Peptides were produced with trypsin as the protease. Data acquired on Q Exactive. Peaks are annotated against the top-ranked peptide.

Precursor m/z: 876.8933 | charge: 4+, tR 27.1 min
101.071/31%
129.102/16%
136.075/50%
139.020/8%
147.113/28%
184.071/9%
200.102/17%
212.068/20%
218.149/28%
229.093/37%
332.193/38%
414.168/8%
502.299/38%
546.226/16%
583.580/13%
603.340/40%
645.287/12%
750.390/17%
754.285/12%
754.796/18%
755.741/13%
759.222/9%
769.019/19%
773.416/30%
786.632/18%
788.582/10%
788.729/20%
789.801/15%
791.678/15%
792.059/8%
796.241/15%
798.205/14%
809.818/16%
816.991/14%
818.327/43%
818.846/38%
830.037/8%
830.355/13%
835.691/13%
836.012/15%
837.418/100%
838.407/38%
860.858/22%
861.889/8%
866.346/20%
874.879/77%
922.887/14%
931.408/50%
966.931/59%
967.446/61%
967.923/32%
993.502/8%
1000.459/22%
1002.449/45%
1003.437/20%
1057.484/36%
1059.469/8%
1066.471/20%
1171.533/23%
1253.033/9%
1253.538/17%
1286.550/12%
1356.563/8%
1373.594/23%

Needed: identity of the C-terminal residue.
Lysine, written K.

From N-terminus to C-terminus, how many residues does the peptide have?
A total of 34 residues.

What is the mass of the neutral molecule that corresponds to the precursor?
Taking the proton mass 1.00728 off the m/z and then multiplying by 4 gives 3503.544 Da.

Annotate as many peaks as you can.
  101.071 Imm-Q
  129.102 y1-H2O
  136.075 Imm-Y
  147.113 y1
  200.102 internal AQ
  212.068 b2-NH3
  218.149 y2
  229.093 b2
  332.193 y3
  414.168 b4
  502.299 y5
  583.580 b17+++
  603.340 y6
  750.390 y7
  754.285 b14++
  773.416 y8-CH4SO
  789.801 b15++
  809.818 b16-NH3++
  818.327 b16++
  835.691 b25+++
  837.418 y8
  866.346 b17-NH3++
  874.879 b17++
  922.887 b18-NH3++
  931.408 b18++
  966.931 b19++
  1000.459 y9
  1002.449 b20++
  1057.484 y10
  1066.471 b21++
  1171.533 y11
  1253.033 b25++
  1253.538 b25++ isotope
  1286.550 y12
  1356.563 y13-NH3
  1373.594 y13

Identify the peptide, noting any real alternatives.
NNNAM[Oxidation]DDQGHGTHVAGIIAAQSDNGYSM[Oxidation]TGLNAK (98%)

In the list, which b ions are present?
b2, b4, b14, b15, b16, b17, b18, b19, b20, b21 and b25.

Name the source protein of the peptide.
Cell wall-associated protease (wprA, P54423), residues 488 to 521.